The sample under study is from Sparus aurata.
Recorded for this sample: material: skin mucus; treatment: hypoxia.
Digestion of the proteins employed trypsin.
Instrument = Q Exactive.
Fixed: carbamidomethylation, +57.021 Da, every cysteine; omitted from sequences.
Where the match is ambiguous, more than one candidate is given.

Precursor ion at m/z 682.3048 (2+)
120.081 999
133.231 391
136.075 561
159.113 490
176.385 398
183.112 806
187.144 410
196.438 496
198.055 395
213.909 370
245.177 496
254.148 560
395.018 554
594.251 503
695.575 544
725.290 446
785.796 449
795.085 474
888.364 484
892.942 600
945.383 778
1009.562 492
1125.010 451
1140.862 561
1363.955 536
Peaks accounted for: {"y5": 594.251, "y6": 725.290, "y7": 888.364, "y8": 945.383, "b2-H2O": 183.112, "b3-H2O": 254.148, "immonium F": 120.081, "immonium Y": 136.075}
Assignment: ISAFGYMECSAK (good, 90%)
PTMs: only the fixed ones
Formula: C59H90N14O19S2
Theoretical neutral mass: 1362.5948 Da
From protein: Ras homolog gene family, member Ab (LOC115583035, A0A671YL65)
Measured neutral mass: 1362.595 Da
Order not shown by the fragments: I1-F4, E8-K12